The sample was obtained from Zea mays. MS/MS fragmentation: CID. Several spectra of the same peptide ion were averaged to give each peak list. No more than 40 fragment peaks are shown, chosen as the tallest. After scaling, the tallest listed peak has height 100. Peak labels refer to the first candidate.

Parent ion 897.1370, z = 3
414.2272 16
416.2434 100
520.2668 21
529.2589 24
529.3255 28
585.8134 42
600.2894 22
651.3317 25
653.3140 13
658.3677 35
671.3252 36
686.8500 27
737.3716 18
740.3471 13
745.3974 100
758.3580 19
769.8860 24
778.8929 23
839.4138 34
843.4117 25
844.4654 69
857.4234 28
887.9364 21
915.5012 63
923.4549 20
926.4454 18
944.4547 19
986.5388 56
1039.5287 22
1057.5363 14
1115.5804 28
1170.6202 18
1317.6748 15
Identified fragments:
y4 416.2434
y5 529.3255
y6 658.3677
y7 745.3974
y8 844.4654
y9 915.5012
y10 986.5388
y11 1115.5804
y13 1317.6748
b4 414.2272
b5 529.2589
b6 600.2894
b7 671.3252
b8 758.3580
b9 857.4234
b10 944.4547
b11 1057.5363
b12 1170.6202
b7-H2O 653.3140
b8-H2O 740.3471
b9-H2O 839.4138
b10-H2O 926.4454
b11-H2O 1039.5287
Top candidate: TALQDAASVSLLMATTEAAVSELPATK, probability 0.99
PTMs: none | Formula: C115H197N29O42S | Share of listed intensity explained: 76% | Bonds covered: 18 of 26 | Stretches of unproven order: T1-Q4, M13-A14, P24-K27